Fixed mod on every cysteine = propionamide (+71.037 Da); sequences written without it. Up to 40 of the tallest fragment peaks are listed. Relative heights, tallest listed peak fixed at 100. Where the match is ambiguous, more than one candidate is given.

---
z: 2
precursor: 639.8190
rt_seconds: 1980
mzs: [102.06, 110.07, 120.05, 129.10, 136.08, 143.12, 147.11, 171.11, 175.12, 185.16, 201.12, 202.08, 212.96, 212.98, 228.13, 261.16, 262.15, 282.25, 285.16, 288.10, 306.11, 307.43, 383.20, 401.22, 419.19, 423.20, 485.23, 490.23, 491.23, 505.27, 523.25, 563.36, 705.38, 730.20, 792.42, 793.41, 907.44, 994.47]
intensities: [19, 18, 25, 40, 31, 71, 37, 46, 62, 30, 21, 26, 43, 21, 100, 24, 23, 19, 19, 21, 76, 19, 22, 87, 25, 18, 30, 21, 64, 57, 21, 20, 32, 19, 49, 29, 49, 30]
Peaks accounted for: y1 +R 175.12, y2 +S 262.15, y5 +SGV 505.27, y7 +SI 705.38, y8 +S 792.42, y9 +D 907.44, y10 +S 994.47, b2 +GL 171.11, b3 +N 285.16, y4-NH3 401.22, a2 143.12
Sequence: GLNSDSSISGVSR [0.99]
PTMs: none; Chemical formula: C50H87N17O22; Calculated monoisotopic mass: 1277.6212 Da; Precursor error: +1.8 ppm; Protein match: Sushi domain containing 3 (SUSD3, A0AAA9U2P5); Species: Bos taurus; Order taken from the database: G1-L2, S7-I8, S9-V11

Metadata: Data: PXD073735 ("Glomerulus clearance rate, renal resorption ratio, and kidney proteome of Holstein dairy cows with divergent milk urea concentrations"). Sample species: Bos taurus. The sample: strain: German Holstein; material: kidney cortex and medulla; medium: total mixed ration, 15% crude protein. Proteolysis: trypsin. Instrument = Q Exactive HF.